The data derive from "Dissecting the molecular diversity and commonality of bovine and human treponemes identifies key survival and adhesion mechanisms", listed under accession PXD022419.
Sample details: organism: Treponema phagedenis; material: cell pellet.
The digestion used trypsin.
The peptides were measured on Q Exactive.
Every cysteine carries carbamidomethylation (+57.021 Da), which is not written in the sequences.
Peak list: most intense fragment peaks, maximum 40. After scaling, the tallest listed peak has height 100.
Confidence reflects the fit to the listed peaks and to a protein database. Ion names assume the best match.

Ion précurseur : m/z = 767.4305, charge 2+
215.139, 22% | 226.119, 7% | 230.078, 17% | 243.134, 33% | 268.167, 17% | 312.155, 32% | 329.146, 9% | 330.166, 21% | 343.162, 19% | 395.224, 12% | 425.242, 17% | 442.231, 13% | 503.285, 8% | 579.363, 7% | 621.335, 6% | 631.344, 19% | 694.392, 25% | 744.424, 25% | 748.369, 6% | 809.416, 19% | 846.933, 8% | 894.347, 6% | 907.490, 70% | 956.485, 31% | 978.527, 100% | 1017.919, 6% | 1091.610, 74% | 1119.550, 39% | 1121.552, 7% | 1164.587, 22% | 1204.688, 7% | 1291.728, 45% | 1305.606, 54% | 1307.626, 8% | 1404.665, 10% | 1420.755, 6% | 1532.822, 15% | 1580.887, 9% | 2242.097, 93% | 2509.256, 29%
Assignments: y8 = 978.53, y9 = 1091.61, y7 = 907.49, y11 = 1291.73, b2 = 243.13, b3-18 = 312.16, y6 = 744.42, a2 = 215.14, b3 = 330.17, y5 = 631.34, b4-18 = 425.24, y4 = 503.29, y10 = 1204.69
Top hit: IESILAYLQNIEK (0.99)
PTMs: none
Elemental formula: C70H116N16O22
Monoisotopic mass: 1532.8450 Da
Bond coverage: 8 of 12
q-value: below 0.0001
Precursor neutral mass: 1532.846 Da